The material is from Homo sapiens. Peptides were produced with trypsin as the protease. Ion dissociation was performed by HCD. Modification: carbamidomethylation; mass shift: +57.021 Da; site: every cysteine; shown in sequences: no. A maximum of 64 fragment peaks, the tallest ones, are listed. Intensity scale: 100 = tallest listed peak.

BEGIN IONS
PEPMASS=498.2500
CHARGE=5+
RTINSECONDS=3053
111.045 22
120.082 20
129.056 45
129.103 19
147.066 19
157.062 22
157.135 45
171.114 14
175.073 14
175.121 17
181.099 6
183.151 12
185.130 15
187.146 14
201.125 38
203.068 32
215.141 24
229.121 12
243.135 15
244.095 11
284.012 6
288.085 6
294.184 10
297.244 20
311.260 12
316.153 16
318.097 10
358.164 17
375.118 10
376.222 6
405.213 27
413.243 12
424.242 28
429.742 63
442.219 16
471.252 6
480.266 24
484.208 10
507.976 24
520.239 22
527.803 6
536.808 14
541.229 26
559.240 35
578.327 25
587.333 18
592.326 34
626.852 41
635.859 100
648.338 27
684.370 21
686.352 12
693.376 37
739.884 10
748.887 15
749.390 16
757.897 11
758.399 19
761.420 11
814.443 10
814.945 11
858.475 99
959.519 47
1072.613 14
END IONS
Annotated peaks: 157.135 (a2) | 175.073 (SD-28 internal) | 175.121 (y1) | 185.130 (b2) | 187.146 (TL-28 internal) | 201.125 (LS internal) | 203.068 (SD internal) | 215.141 (TL internal) | 229.121 (DL internal) | 243.135 (LE internal) | 288.085 (DDG internal) | 316.153 (LSD internal) | 318.097 (SDD internal) | 358.164 (DLE internal) | 375.118 (SDDG internal) | 405.213 (y3) | 413.243 (PTLT internal) | 424.242 (y11^3) | 429.742 (y7^2) | 480.266 (y8^2) | 484.208 (b5-18) | 520.239 (y4) | 527.803 (y9-18^2) | 536.808 (y9^2) | 541.229 (b6-18) | 559.240 (b6) | 578.327 (y10-18^2) | 587.333 (y10^2) | 626.852 (y11-18^2) | 635.859 (y11^2) | 648.338 (y5) | 684.370 (y12-18^2) | 693.376 (y12^2) | 748.887 (y13-18^2) | 749.390 (y13-18^2 iso1) | 757.897 (y13^2) | 758.399 (y13^2 iso1) | 761.420 (y6) | 814.443 (y14^2) | 814.945 (y14^2 iso1) | 858.475 (y7) | 959.519 (y8) | 1072.613 (y9)
Hits:
  ALSDDGVSDLEDPTLTPLKDTER - 0.99
Modifications: none | Elemental formula: C104H171N27O43 | Calculated monoisotopic mass: 2486.2024 Da | Mass error: +4.5 ppm | Share of listed intensity explained: 76% | Backbone bonds with an ion: 15 of 22 | From protein: Gasdermin-E (GSDME, O60443) | Protein positions: 422-444 | Order not shown by the fragments: A1-L2, S3-G6, V7-D9, T21-E22